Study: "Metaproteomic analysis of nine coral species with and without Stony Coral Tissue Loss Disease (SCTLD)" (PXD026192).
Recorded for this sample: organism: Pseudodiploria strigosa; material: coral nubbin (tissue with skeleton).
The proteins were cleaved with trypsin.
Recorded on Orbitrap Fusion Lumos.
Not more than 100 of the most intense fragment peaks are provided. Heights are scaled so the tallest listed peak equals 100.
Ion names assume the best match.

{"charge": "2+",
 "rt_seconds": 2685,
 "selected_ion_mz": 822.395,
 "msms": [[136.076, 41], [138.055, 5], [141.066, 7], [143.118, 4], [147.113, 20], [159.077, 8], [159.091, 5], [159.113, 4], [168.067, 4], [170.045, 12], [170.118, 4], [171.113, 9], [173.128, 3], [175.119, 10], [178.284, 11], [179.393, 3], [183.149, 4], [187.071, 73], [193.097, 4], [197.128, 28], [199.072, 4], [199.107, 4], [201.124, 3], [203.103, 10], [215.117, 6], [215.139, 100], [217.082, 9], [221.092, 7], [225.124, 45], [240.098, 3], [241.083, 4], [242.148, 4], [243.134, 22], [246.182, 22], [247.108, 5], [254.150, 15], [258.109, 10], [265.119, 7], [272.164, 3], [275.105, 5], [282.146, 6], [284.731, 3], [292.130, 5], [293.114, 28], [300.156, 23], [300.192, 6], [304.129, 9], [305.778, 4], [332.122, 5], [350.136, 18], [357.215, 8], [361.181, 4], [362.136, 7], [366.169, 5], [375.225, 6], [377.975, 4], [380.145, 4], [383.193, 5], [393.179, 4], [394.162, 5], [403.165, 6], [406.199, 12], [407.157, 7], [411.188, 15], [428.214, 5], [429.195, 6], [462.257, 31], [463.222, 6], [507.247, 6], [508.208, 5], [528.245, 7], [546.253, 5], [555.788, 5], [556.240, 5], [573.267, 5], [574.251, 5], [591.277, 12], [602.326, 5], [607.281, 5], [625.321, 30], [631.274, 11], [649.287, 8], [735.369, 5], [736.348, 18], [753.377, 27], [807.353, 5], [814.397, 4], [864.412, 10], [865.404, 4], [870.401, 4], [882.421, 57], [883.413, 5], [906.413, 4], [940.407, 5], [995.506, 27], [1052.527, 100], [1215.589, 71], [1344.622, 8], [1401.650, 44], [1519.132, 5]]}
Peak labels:
147.113,y1
246.182,y2
375.225,y3
462.257,y4
625.321,y5
753.377,y6
882.421,y7
995.506,y8
1052.527,y9
1215.589,y10
1344.622,y11
1401.650,y12
243.134,b2
300.156,b3
429.195,b4
649.287,b6
357.215,y3-H2O
735.369,y6-H2O
736.348,y6-NH3
864.412,y7-H2O
865.404,y7-NH3
225.124,b2-H2O
282.146,b3-H2O
411.188,b4-H2O
574.251,b5-H2O
631.274,b6-H2O
215.139,a2
272.164,a3
143.118,int. LG-CO
159.077,int. GE-CO
171.113,int. LG
187.071,int. GE
193.097,int. YG-CO
199.072,int. SE-H2O
217.082,int. SE
221.092,int. YG
258.109,int. Q[Deamidated]Q
265.119,int. EY-CO
275.105,int. EY-H2O
292.130,int. QY
293.114,int. EY
332.122,int. GEY-H2O
350.136,int. GEY
362.136,int. YSE-H2O
380.145,int. YSE
407.157,int. GEYG
428.214,int. GLQ[Deamidated]Q
463.222,int. LGEY
508.208,int. Q[Deamidated]QYS
136.076,immonium Y
Possible identities:
* ELGEYGLQ[Deamidated]QYSEVK 99%
Elemental formula: C73H110N16O27
Explained intensity: 77%
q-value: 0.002
Observed mass: 1642.775 Da
Residues whose order the peaks leave open: E1-L2